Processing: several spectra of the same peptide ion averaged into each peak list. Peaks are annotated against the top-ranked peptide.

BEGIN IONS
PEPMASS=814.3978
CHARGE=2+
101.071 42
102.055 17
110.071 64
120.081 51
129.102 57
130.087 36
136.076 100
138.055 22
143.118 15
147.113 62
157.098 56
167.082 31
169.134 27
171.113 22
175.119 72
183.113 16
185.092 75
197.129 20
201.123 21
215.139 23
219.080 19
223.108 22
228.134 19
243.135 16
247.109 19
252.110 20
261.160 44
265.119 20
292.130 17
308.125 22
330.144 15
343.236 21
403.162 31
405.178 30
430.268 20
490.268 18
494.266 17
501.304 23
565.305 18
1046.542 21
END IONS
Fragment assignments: {"immonium E": 102.055, "y1-H2O": 129.102, "y1-NH3": 130.087, "immonium Y": 136.076, "y1": 147.113, "a2": 157.098, "b2-H2O": 167.082, "b2": 185.092, "int. SYG": 308.125, "b3-H2O": 330.144, "y3-CH4SO": 343.236, "b4": 405.178, "y4-CH4SO": 430.268, "y4": 494.266, "y5-CH4SO": 501.304, "y5": 565.305, "y10-CH4SO": 1046.542}
First choice: PSYGLTDSEIASM(ox)IK
Reliability: probable
Modifications: oxidation on M13 | Cleavages seen: 5 of 14 | Source protein: Chaperone protein HscA (hscA, P0A6Z1) | Residues: 500-514

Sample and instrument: Source species: Escherichia coli. Which fragmentation method? HCD.